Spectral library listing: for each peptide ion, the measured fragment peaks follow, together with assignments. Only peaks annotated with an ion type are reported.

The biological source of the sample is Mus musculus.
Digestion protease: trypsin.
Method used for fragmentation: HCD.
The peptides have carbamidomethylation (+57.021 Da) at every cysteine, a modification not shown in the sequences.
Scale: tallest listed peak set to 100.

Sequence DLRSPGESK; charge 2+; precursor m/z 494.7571
101.108 3.4 immonium K
112.087 3.5 immonium R-NH3
129.102 100.0 y1-H2O+
130.086 34.6 y1-NH3+
147.113 45.5 y1+
201.123 11.5 a2+
216.134 6.1 y2-H2O+
234.145 22.0 y2+
437.243 6.7 y8++
472.253 4.8 b4+
604.290 4.1 y6+
626.326 11.2 b6+
727.372 11.7 a7+
755.369 24.3 b7+
Conf.: secure, 99%

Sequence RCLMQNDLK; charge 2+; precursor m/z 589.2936
101.071 21.8 immonium Q
104.053 9.9 immonium M
129.102 100.0 y1-H2O+
130.086 68.8 y1-NH3+
147.113 83.5 y1+
260.197 21.1 y2+
300.111 11.1 b2-NH3+
402.226 13.3 a3+
430.222 17.5 b3+
561.263 26.1 b4+
689.323 21.9 b5+
901.362 17.6 b7-NH3+
918.388 73.9 b7+
Conf.: secure, 99%

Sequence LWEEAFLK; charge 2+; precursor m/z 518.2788
102.055 15.9 immonium E
120.081 100.0 immonium F
129.102 58.9 y1-H2O+
130.086 38.8 y1-NH3+
147.113 70.1 y1+
159.092 93.9 immonium W
191.118 12.6 int(AF-CO)
201.087 14.6 int(EA)
219.113 18.9 int(AF)
231.098 8.1 int(EE-CO)
233.165 17.1 int(FL-CO)
241.082 10.5 int(EE-H2O)
242.186 14.1 y2-H2O+
259.092 30.0 int(EE)
260.197 85.6 y2+
261.160 8.8 int(FL)
272.176 96.6 a2+
300.171 32.0 b2+
312.119 38.3 int(EEA-H2O)
316.129 19.8 int(WE)
330.129 67.4 int(EEA)
348.155 21.7 int(EAF)
407.265 58.3 y3+
445.169 13.1 int(WEE)
453.224 8.9 y7-NH3++
477.198 25.1 int(EEAF)
478.302 62.1 y4+
516.209 8.4 int(WEEA)
589.334 8.7 y5-H2O+
607.345 35.3 y5+
718.377 28.0 y6-H2O+
736.387 95.4 y6+
922.475 61.6 y7+
Conf.: secure, 99%

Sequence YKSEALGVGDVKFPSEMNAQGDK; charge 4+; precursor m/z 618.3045
101.071 3.7 immonium Q
102.055 9.0 immonium E
104.053 11.3 immonium M
120.081 36.0 immonium F
129.102 100.0 y1-H2O+
130.086 14.9 y1-NH3+
136.076 22.3 immonium Y
147.113 27.3 y1+
272.124 4.7 int(VGD)
288.119 8.2 int(SEA)
292.166 4.1 b2+
319.162 9.7 y3+
343.198 3.5 int(DVK)
375.237 7.3 int(VKF)
400.219 5.3 int(GDVK)
430.193 5.9 y4-NH3+
447.220 3.5 y4+
518.256 9.6 y5+
579.274 4.9 b5+
632.299 10.8 y6+
749.382 12.4 b7+
763.340 7.7 y7+
973.466 5.6 y19-NH3++
979.412 3.7 y9+
1076.468 20.9 y10+
1223.533 6.8 y11+
Conf.: secure, 98%